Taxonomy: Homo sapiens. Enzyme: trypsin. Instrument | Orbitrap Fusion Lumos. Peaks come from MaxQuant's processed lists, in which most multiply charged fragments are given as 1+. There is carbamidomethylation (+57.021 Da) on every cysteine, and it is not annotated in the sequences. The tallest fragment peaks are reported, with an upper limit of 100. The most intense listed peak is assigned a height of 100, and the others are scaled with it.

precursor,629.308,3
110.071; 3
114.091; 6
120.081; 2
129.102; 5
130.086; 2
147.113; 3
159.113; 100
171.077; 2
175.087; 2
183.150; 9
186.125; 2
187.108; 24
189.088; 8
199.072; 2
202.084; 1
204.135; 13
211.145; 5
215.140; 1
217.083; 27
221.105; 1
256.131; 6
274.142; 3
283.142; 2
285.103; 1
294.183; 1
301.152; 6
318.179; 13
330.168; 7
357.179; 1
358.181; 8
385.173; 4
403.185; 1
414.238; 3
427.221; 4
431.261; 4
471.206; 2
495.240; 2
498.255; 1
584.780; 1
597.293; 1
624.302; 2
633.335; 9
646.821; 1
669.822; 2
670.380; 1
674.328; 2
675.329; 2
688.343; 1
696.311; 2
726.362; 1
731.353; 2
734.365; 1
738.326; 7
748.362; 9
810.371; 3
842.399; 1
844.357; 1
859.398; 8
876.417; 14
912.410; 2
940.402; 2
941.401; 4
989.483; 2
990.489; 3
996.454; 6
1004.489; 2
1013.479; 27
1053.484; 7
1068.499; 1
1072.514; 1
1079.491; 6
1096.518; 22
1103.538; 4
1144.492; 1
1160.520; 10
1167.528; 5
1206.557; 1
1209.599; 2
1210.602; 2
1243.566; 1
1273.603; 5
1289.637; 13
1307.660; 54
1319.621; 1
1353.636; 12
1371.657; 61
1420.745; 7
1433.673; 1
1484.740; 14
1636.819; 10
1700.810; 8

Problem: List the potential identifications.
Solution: SVSELPIM(ox)HQDW(ox)LNGK
Conf.: fairly high

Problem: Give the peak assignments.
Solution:
- H immonium, 110.071
- y1-H2O, 129.102
- y1-NH3, 130.086
- y1, 147.113
- a2, 159.113
- LP-CO internal, 183.150
- y2-H2O, 186.125
- b2, 187.108
- SE-CO internal, 189.088
- SE-H2O internal, 199.072
- y2, 204.135
- LP internal, 211.145
- SE internal, 217.083
- b3-H2O, 256.131
- b3, 274.142
- M(ox)H internal, 285.103
- y3-NH3, 301.152
- y3, 318.179
- SEL internal, 330.168
- PIM(ox) internal, 358.181
- b4-H2O, 385.173
- b4, 403.185
- y4-NH3, 414.238
- SELP internal, 427.221
- y4, 431.261
- PIM(ox)H internal, 495.240
- b5-H2O, 498.255
- y5, 633.335
- PIM(ox)HQD internal, 738.326
- y6, 748.362
- y7-NH3, 859.398
- y7, 876.417
- y8-NH3, 996.454
- y8, 1013.479
- y9-CH4SO, 1096.518
- y9, 1160.520
- y10-CH4SO, 1209.599
- y10-CH4SO 13C, 1210.602
- y10, 1273.603
- y11-NH3, 1353.636

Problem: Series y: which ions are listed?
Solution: y1, y2, y3, y4, y5, y6, y7, y8, y9 and y10.

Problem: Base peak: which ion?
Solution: m/z 159.113 = a2; the first 2 residues (SV), charge 1+, minus CO.

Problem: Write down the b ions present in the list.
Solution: b2, b3 and b4.